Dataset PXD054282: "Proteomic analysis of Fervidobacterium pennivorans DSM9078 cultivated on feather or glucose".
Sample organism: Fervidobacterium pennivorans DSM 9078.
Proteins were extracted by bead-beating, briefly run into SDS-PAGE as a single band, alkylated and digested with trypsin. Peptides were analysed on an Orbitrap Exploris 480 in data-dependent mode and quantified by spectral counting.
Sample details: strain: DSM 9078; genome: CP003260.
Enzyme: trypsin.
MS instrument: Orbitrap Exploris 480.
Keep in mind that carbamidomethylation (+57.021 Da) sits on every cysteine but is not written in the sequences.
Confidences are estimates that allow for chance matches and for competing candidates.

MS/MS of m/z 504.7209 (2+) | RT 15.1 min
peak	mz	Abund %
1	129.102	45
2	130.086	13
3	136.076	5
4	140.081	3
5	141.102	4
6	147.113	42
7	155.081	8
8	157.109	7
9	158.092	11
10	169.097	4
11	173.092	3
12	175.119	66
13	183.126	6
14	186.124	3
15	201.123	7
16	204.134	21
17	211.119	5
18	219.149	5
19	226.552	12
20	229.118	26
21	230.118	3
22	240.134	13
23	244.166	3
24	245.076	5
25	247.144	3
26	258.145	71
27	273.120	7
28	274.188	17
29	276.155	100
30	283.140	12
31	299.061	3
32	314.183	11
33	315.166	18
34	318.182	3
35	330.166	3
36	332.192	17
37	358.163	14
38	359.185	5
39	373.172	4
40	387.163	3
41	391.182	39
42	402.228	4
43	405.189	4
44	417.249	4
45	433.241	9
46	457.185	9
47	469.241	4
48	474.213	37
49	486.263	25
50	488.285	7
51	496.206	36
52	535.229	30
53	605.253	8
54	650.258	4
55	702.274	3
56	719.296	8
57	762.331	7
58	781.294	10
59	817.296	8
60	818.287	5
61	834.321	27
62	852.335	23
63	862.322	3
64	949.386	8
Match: RAMDMNDR [very strong, 99%]
PTMs: none | Chemical formula: C37H65N15O14S2 | Error: -0.4 ppm | Matched intensity: 33% | Bond coverage: 7 of 7 | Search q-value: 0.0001 | From protein: Formate--tetrahydrofolate ligase (fhs, H9UD42) | Location: 167-174 | Organism: Fervidobacterium pennivorans | Observed mass: 1007.427 Da | Residues the ladder does not order: none
Assigned peaks: y1+ 175.119, y4+ 535.229, y5+ 650.258, y6+ 781.294, y7+ 852.335, b3+ 359.185, b4+ 474.213, b5+ 605.253, b6+ 719.296, b7+ 834.321, y1-H2O+ 157.109, y1-NH3+ 158.092, y2-NH3+ 273.120, y3-NH3+ 387.163, b2-NH3+ 211.119, b4-NH3+ 457.185, b6-NH3+ 702.274, b7-NH3+ 817.296, precursor-NH3++ 496.206